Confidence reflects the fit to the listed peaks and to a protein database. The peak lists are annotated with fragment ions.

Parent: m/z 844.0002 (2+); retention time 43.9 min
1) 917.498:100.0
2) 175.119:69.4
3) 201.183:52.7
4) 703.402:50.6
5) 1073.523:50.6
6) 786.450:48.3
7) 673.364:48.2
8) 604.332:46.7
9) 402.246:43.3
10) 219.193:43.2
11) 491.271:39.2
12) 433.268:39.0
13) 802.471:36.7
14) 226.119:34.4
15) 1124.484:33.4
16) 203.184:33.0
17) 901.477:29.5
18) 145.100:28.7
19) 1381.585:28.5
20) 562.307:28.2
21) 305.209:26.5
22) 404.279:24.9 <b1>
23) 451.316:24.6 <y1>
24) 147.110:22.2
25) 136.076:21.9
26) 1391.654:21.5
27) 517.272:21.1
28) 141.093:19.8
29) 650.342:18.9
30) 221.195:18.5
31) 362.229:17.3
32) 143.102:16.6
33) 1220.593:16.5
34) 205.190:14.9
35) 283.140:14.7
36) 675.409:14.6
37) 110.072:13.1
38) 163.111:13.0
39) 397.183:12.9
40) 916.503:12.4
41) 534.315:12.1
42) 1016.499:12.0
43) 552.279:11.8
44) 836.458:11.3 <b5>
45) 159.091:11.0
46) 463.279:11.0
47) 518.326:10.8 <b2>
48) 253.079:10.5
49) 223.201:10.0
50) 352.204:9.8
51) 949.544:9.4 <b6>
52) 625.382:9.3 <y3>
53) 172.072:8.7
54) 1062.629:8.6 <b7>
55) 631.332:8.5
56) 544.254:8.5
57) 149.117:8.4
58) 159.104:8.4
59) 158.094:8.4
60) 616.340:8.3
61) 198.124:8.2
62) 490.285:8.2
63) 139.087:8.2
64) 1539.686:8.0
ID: [iTRAQ8plex]-VNFGNIISSK[iTRAQ8plex] (90%)
Modified residues: an iTRAQ 8-plex tag on the N-terminus and an iTRAQ 8-plex tag on K10; Molecular formula: C62[13C]14H127N19[15N]2O21; Calculated monoisotopic mass: 1685.9926 Da; Precursor error: -4.0 ppm; Cleavages seen: 6 of 9; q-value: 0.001; Neutral mass: 1685.986 Da; Residues whose order the peaks leave open: F3-N5

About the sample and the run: The biological source of the sample is Penaeus vannamei. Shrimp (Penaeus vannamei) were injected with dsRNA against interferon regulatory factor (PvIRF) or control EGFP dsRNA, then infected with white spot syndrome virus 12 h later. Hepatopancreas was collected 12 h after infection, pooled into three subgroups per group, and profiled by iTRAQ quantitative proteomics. Recorded for this sample: material: hepatopancreas; treatment: white spot syndrome virus infection; time: 12 h post infection. Cleavage enzyme: trypsin. Instrument of acquisition: Q Exactive HF.